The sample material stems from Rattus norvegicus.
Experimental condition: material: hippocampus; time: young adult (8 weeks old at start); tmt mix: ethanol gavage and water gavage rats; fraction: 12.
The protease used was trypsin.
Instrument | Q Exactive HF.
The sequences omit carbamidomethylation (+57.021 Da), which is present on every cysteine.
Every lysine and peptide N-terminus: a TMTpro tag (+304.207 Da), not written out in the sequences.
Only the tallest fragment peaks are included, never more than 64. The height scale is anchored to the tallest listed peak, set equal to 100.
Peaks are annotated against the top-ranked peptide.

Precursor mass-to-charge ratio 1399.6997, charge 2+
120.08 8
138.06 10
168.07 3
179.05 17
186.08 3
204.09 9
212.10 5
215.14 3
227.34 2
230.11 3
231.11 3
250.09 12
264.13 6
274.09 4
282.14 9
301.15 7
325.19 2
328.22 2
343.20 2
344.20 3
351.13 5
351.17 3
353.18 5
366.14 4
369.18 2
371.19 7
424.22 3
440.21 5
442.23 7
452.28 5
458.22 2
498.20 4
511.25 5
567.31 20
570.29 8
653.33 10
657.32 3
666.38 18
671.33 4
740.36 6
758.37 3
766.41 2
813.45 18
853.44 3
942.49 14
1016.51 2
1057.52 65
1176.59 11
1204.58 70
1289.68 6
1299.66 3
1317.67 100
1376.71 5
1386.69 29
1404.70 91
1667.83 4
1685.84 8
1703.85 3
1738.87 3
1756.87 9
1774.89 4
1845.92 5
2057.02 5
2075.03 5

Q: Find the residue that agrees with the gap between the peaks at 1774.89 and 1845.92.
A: The gap is 71.03, which matches alanine (A), residue mass 71.04.

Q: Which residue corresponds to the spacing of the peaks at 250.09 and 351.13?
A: The difference is 101.04, which corresponds to threonine (T), residue mass 101.05.

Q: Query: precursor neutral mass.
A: Result 2797.385 Da; calc: (m/z − 1.00728) × 2.

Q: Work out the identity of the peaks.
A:
1317.67 b8
1404.70 b9
1204.58 b7
1057.52 b6
1386.69 b9-H2O
567.31 b2
813.45 b4
666.38 b3
179.05 y1
942.49 b5
250.09 y2
1176.59 a7
1756.87 b13-H2O
1685.84 b12-H2O
120.08 imm F
570.29 internal-PTTAAQ
442.23 internal-PTTAA
301.15 internal-AQT
371.19 internal-PTTA
1289.68 a8
2075.03 b16
212.10 internal-QT-H2O
1845.92 b14
2057.02 b16-H2O
452.28 b1
1376.71 a9
351.13 y3
1774.89 b13
498.20 y4
1299.66 b8-H2O
215.14 internal-TL
1703.85 b12
230.11 internal-QT
343.20 internal-QTL
328.22 internal-TLL
325.19 internal-QTL-H2O

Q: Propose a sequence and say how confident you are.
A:
1) FDVFEDFISPTTAAQTLLFTAC, almost certain

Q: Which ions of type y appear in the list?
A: y1, y2, y3 and y4.

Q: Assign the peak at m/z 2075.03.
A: Peak m/z 2075.03 -> b16: the first 16 residues (FDVFEDFISPTTAAQT), charge 1+.

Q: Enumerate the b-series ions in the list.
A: b1, b2, b3, b4, b5, b6, b7, b8, b9, b12, b13, b14 and b16.

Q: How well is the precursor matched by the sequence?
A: +0.1 ppm, based on a calculated m/z of 1399.6995.